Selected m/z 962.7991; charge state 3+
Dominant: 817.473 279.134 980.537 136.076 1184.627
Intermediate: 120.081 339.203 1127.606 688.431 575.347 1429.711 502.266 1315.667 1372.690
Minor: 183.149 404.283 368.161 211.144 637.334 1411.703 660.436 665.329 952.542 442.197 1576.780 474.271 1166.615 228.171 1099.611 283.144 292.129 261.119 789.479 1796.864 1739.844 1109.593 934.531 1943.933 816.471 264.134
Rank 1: (tmtpro)-VGNIEYFGMGGFYGFPLQYYPY [99%]
PTMs: a TMTpro tag on the N-terminus; Molecular formula: C136[13C]7H189N25[15N]2O35S; Explained intensity: 95%; Cleavages seen: 16 of 21; From protein: Sodium/potassium-transporting ATPase subunit beta-1 (Atp1b1, P07340); Organism: Rattus norvegicus; Measured neutral mass: 2885.375 Da; Cleavage: one end was not made by the enzyme; Residues the ladder does not order: G2-N3, P16-Y19, P21-Y22
Peak annotations: 120.08 = imm(F), 136.08 = imm(Y), 183.15 = internal PL-CO, 211.14 = internal PL, 264.13 = internal QY-CO, 279.13 = y2, 292.13 = internal QY, 339.20 = internal PLQ, 368.16 = internal YFG, 404.28 = b1, 442.20 = y3, 502.27 = internal PLQY, 575.35 = b3, 660.44 = a4, 665.33 = internal PLQYY, 688.43 = b4, 789.48 = a5, 817.47 = b5, 952.54 = a6, 980.54 = b6, 1099.61 = a7, 1109.59 = b7-H2O, 1127.61 = b7, 1166.62 = b8-H2O, 1184.63 = b8, 1315.67 = b9, 1372.69 = b10, 1411.70 = b11-H2O, 1429.71 = b11, 1576.78 = b12, 1739.84 = b13, 1796.86 = b14, 1943.93 = b15

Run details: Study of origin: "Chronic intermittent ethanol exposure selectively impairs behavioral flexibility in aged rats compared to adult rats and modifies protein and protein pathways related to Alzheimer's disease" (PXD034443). Sampled organism(s): Rattus norvegicus. Sample details: material: hippocampus; time: aged (70 weeks old at start); tmt mix: ethanol gavage and water gavage rats; fraction: 5. Proteins were digested with trypsin. Instrument = Q Exactive HF.